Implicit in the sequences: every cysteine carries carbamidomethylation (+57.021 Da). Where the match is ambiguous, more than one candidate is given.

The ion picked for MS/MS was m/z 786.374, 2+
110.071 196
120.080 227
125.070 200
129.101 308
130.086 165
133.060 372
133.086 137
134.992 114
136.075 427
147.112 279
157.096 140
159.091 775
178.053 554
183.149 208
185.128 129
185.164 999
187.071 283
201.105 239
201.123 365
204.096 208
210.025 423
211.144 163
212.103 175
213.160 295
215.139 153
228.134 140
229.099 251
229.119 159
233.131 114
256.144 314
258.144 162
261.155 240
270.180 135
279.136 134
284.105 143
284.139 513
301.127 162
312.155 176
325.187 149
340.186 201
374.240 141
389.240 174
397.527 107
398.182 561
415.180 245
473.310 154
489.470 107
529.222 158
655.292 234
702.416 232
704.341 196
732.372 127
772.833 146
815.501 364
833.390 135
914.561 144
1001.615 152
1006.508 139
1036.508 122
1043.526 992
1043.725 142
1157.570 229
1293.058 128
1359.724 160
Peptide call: MPWNPIEAEDLEK
Confidence in the match: 99%
Matched intensity: 34% | Cleavages seen: 7 of 12 | Protein: Tetratricopeptide repeat protein 21B (Ttc21b, Q0HA38) | Location: 1185-1197 | Species: Mus musculus | Observed mass: 1570.733 Da | Order not shown by the fragments: M1-P2, P5-I6, A8-D10, L11-E12
Assigned peaks: 129.101 is y_1-H2O, 130.086 is y_1-NH3, 147.112 is y_1, 159.091 is W immonium, 201.105 is a_2, 229.099 is b_2, 258.144 is y_2-H2O, 325.187 is internal NPI, 340.186 is internal PIE, 389.240 is y_3, 398.182 is internal PWN, 415.180 is b_3, 529.222 is b_4, 655.292 is internal PIEAED, 704.341 is y_6, 833.390 is y_7, 1043.526 is y_9, 1157.570 is y_10

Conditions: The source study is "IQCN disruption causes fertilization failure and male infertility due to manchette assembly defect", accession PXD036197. Species of origin: Mus musculus. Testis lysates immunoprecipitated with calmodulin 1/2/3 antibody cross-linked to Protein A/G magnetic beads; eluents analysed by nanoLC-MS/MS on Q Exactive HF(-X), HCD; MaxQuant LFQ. Protein cleavage by trypsin. Acquisition was done on Q Exactive HF. Processing: isotope clusters collapsed and converted to charge 1; other peaks left as measured.